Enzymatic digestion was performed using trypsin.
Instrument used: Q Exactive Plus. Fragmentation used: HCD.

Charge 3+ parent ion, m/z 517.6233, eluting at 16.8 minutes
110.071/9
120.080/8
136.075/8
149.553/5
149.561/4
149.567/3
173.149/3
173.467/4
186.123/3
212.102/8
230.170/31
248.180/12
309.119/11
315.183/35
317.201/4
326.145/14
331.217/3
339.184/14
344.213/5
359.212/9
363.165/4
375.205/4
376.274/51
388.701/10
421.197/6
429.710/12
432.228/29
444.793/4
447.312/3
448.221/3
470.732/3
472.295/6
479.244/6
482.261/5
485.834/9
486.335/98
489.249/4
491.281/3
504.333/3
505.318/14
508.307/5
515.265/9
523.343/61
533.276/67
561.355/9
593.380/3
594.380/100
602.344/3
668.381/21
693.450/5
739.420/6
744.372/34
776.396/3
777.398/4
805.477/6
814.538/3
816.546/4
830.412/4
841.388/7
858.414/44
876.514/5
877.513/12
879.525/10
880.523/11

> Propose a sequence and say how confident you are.
[TMT6plex]-SN[Deamidated]TPNNVAFK[TMT6plex]
Conf.: 99%

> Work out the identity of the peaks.
- y1, 376.274
- y2, 523.343
- y3, 594.380
- y4, 693.450
- b1, 317.201
- b2, 432.228
- b3, 533.276
- b5, 744.372
- b6, 858.414
- b3-18, 515.265
- b6-17, 841.388
- internal PN, 212.102
- internal PNN, 326.145
- immonium F, 120.080
- whole tag, 230.170

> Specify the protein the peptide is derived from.
Mitochondrial outer membrane protein porin (CTHT_0063120, G0SEB1, Chaetomium thermophilum), residues 33 to 42.

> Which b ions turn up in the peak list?
b1, b2, b3, b5 and b6.

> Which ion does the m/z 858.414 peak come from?
m/z 858.414 is due to b6, that is, the first 6 residues (SNTPNN), charge 1+.

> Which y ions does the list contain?
y1, y2, y3 and y4.